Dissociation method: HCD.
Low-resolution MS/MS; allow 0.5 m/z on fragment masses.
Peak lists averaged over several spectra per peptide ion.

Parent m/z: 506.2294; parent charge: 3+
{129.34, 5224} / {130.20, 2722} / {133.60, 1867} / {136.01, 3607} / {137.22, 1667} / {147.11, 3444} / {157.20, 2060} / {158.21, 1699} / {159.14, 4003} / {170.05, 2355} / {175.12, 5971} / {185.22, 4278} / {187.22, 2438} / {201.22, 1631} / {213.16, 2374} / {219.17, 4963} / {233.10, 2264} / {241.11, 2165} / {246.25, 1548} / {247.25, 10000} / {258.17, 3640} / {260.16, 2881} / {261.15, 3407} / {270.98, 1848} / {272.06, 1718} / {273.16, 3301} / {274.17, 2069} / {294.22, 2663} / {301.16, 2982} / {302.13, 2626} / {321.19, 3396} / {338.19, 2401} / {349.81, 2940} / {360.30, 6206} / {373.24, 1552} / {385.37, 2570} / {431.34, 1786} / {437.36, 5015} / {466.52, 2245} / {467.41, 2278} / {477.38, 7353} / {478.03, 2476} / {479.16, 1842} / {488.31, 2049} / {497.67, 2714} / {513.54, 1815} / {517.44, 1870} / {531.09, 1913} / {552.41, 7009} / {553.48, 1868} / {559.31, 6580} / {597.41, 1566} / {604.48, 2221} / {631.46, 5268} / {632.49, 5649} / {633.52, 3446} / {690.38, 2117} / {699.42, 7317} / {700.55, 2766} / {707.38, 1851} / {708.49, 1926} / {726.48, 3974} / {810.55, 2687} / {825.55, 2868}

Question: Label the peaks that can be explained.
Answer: 136.01 -> imm. Y; 157.20 -> y1-H2O; 175.12 -> y1; 187.22 -> b3^2+; 219.17 -> y3^2+; 258.17 -> b2; 338.19 -> y2; 373.24 -> b3; 437.36 -> y3; 552.41 -> y4; 553.48 -> y4 isotope; 559.31 -> b5; 690.38 -> b6; 699.42 -> y5; 700.55 -> y5 isotope

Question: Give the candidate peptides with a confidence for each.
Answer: KEDADMQFDVYR
How sure: 99%

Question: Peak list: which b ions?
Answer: b2, b3, b5 and b6.